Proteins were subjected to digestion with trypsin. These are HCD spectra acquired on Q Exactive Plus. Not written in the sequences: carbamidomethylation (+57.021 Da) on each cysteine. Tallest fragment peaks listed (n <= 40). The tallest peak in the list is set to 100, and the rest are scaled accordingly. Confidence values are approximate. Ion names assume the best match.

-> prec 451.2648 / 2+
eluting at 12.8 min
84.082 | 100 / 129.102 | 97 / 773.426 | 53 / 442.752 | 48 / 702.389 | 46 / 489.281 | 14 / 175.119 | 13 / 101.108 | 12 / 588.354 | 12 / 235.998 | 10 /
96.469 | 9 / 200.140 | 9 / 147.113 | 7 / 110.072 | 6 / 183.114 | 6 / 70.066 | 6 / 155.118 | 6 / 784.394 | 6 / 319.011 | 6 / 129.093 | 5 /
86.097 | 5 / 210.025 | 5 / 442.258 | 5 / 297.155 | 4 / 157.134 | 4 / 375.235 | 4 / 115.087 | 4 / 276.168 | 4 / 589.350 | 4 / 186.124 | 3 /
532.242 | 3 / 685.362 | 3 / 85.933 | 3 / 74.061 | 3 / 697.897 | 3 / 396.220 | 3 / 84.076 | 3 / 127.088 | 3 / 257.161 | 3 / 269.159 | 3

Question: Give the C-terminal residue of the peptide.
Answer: R, arginine.

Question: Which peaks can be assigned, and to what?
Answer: y1 +R (175.12), y2 +T (276.17), y3 +V (375.24), y4 +N (489.28), y6 +NV (702.39), y7 +A (773.43), b2 +KA (200.14), y6-NH3 (685.36), b2-NH3 (183.11), b3-NH3 (297.16), b4-NH3 (396.22), a1 (101.11), parent-H2O^2+ (442.26), parent-NH3^2+ (442.75), immonium T (74.06), immonium K-NH3 (84.08)

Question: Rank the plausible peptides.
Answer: KANVNVTR (confidence 0.99)

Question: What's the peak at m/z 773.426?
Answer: That peak, m/z 773.426, is y7: the last 7 residues (ANVNVTR), charge 1+.

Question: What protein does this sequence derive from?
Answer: eEF-1B gamma (WBGene00099931, A0A2A6CSP6, Pristionchus pacificus), residues 162 to 169.

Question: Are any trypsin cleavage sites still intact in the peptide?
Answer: 1, after K1.

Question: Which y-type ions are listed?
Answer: y1, y2, y3, y4, y6 and y7.